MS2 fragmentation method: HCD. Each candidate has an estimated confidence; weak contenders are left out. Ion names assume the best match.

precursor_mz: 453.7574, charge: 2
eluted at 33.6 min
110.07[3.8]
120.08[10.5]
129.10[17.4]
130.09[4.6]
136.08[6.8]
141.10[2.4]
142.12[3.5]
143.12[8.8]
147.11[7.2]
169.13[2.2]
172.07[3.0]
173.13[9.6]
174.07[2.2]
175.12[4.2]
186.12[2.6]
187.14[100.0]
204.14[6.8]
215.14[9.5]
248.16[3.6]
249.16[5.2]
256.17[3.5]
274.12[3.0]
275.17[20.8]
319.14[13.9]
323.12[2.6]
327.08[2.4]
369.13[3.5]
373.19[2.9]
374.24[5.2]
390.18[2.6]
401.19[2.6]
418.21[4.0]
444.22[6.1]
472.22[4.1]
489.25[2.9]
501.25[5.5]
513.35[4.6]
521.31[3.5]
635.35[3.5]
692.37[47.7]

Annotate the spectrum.
147.11: y1
204.14: y2
275.17: y3
374.24: y4
521.31: y5
635.35: y6
692.37: y7
215.14: b2
129.10: y1-H2O
130.09: y1-NH3
186.12: y2-H2O
187.14: a2
172.07: int. GN
319.14: int. GNF
418.21: int. GNFV
120.08: F immonium

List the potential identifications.
TLGNFVAGK
Certainty: 0.99